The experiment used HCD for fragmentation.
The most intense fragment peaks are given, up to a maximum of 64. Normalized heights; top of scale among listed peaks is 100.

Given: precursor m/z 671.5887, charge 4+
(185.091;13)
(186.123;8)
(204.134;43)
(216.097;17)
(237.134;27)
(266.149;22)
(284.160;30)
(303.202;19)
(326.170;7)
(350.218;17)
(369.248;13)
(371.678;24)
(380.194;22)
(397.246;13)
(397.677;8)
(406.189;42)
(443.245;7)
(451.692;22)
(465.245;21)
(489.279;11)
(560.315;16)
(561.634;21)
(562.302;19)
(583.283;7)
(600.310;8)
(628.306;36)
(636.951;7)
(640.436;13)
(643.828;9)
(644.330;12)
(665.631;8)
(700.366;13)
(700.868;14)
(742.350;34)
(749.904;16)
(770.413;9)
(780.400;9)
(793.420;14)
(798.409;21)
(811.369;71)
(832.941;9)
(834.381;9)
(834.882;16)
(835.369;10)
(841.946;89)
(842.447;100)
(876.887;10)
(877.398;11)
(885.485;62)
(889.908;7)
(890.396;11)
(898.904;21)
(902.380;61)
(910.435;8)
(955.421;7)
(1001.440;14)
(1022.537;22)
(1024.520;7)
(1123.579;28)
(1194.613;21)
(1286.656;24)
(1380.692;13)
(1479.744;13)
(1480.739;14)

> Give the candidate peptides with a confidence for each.
VHIDYNC(+57.02)VPSVIYTHPEVAWVGK
Conf.: 0.99

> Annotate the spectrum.
y15++ isotope	842.447
y15++	841.946
y8	885.485
b7	902.380
y2	204.134
b5	628.306
b6	742.350
internal VPS	284.160
y10	1123.579
b2	237.134
b6++	371.678
y11	1286.656
internal VPS-H2O	266.149
y9	1022.537
b7++	451.692
b4	465.245
y15+++	561.634
y3	303.202
y10++	562.302
b3	350.218
y13++	749.904
y5	560.315
y12++ isotope	700.868
b8	1001.440
y14++	793.420
internal PS	185.091
y12++	700.366
internal PSVI	397.246
y11++ isotope	644.330
y4	489.279
y11++	643.828
y15-H2O++	832.941
y7-H2O	770.413
y2-H2O	186.123
a5	600.310
internal PEVAW	583.283
y8++	443.245
internal PEV	326.170

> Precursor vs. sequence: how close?
Theory gives m/z 671.5889; the error is then -0.3 ppm.

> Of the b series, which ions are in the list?
b2, b3, b4, b5, b6, b7 and b8.

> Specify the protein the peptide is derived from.
Dihydrolipoyl dehydrogenase, mitochondrial (DLD, P09622), residues 382 to 404.